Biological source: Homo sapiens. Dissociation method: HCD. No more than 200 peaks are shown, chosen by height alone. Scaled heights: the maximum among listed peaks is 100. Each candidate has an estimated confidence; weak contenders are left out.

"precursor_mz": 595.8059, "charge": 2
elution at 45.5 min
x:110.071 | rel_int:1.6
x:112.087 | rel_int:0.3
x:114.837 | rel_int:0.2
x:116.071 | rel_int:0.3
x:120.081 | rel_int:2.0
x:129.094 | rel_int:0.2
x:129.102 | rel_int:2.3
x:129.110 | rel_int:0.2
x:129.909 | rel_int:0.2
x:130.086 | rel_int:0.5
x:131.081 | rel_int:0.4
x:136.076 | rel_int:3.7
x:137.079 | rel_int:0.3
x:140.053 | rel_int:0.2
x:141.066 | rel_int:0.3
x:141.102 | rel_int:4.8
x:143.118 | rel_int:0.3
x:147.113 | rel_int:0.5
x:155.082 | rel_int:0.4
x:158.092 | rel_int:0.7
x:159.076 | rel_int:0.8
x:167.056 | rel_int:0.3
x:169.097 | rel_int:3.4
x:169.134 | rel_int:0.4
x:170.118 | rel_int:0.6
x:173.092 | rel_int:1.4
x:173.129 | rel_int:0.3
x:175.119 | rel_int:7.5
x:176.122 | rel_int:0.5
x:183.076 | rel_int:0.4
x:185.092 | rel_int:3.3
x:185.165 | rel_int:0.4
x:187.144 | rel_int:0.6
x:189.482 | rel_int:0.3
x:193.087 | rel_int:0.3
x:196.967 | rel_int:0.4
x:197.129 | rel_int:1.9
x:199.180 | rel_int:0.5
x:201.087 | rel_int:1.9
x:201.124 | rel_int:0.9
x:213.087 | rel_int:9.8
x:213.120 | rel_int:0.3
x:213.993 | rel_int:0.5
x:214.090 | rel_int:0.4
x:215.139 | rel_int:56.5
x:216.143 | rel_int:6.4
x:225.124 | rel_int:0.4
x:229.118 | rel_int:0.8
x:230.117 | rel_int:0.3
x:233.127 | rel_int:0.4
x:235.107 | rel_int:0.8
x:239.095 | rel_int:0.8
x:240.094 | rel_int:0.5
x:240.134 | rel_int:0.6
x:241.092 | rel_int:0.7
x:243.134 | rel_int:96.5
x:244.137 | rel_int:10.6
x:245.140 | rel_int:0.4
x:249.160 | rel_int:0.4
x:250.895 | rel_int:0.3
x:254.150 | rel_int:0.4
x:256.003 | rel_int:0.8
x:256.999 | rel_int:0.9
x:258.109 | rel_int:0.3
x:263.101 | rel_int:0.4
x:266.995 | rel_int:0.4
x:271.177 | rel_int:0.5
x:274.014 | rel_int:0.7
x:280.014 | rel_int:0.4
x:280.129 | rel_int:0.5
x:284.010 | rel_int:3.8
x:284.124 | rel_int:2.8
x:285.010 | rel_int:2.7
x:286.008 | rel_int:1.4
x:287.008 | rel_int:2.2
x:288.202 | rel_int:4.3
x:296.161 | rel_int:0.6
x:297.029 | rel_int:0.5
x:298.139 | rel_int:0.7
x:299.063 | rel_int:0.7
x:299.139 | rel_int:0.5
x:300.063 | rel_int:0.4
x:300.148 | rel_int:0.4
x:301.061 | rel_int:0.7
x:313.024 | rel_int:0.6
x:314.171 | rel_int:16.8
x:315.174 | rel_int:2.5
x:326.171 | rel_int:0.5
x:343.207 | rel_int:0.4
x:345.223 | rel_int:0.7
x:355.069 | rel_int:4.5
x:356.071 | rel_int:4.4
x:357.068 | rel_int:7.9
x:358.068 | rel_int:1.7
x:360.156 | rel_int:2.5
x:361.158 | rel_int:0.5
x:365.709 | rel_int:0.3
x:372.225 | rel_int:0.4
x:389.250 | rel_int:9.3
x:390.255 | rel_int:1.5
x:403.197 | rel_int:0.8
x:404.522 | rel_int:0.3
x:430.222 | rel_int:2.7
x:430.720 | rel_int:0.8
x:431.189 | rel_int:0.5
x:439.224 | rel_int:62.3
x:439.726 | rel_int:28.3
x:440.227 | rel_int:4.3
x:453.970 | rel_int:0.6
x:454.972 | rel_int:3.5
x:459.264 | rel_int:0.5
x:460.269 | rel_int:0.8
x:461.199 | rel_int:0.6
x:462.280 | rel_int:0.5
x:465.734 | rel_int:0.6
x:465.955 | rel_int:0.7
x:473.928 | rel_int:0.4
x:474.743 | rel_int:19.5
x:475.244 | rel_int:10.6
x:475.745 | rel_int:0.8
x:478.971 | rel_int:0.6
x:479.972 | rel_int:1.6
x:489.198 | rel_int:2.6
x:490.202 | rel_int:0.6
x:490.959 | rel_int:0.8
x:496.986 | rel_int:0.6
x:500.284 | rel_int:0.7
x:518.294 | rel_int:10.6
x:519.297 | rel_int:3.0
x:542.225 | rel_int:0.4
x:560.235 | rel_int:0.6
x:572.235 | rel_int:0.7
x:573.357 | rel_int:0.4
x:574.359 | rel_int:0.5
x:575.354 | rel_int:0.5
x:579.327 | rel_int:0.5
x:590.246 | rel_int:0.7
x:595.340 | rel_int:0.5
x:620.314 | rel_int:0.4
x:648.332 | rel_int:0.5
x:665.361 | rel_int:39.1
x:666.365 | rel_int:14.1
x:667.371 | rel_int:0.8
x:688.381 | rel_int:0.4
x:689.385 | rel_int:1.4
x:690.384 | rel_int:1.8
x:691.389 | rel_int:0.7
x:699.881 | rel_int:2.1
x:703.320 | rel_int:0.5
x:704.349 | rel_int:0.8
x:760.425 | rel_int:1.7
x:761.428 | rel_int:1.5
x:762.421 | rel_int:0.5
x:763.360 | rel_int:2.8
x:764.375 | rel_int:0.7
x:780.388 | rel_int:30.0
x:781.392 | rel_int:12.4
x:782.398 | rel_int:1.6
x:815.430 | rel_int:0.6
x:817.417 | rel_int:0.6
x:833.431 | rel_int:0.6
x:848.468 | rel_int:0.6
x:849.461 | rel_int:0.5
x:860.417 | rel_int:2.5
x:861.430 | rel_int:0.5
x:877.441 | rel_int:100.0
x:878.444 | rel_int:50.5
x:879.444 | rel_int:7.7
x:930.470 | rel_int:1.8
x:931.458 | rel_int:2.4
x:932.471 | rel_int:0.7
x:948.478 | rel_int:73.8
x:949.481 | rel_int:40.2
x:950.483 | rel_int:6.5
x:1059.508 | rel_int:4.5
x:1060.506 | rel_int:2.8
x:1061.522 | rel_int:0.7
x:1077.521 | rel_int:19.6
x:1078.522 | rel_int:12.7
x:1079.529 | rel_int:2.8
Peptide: IEAPDFETLR
Confidence: 99%
Modifications: none
Elemental formula: C53H83N13O18
Monoisotopic mass: 1189.5979 Da
Precursor mass error: -0.6 ppm
Backbone bonds with an ion: 9 of 9
Neutral mass: 1189.597 Da
Residues the ladder does not order: none
Assignments: imm. R-NH3 = 112.087 | imm. F = 120.081 | internal AP-CO = 141.102 | y1-NH3 = 158.092 | internal AP = 169.097 | internal EA-CO = 173.092 | y1 = 175.119 | y1 M+1 = 176.122 | internal EA-H2O = 183.076 | internal PD-CO = 185.092 | internal EA = 201.087 | internal PD = 213.087 | internal PD M+1 = 214.090 | a2 = 215.139 | a2 M+1 = 216.143 | b2-H2O = 225.124 | internal DF-CO = 235.107 | b2 = 243.134 | b2 M+1 = 244.137 | b2 M+2 = 245.140 | internal DF = 263.101 | y2-NH3 = 271.177 | internal EAP-H2O = 280.129 | internal APD = 284.124 | y2 = 288.202 | b3-H2O = 296.161 | internal EAP = 298.139 | b3 = 314.171 | b3 M+1 = 315.174 | internal PDF = 360.156 | internal PDF M+1 = 361.158 | y3-NH3 = 372.225 | y3 = 389.250 | y3 M+1 = 390.255 | y7-H2O^2+ = 430.222 | y7-H2O^2+ M+1 = 430.720 | internal APDF = 431.189 | y7^2+ = 439.224 | y7^2+ M+1 = 439.726 | y7^2+ M+2 = 440.227 | y8-H2O^2+ = 465.734 | y8^2+ = 474.743 | y8^2+ M+1 = 475.244 | y8^2+ M+2 = 475.745 | internal PDFE = 489.198 | internal PDFE M+1 = 490.202 | y4-H2O = 500.284 | y4 = 518.294 | y4 M+1 = 519.297 | internal PDFET = 590.246 | y5-NH3 = 648.332 | y5 = 665.361 | y5 M+1 = 666.365 | y5 M+2 = 667.371 | y6-NH3 = 763.360 | y6 = 780.388 | y6 M+1 = 781.392 | y6 M+2 = 782.398 | y7-NH3 = 860.417 | y7 = 877.441 | y7 M+1 = 878.444 | y7 M+2 = 879.444 | y8-H2O = 930.470 | y8-NH3 = 931.458 | y8 = 948.478 | y8 M+1 = 949.481 | y8 M+2 = 950.483 | y9-H2O = 1059.508 | y9-H2O M+1 = 1060.506 | y9 = 1077.521 | y9 M+1 = 1078.522 | y9 M+2 = 1079.529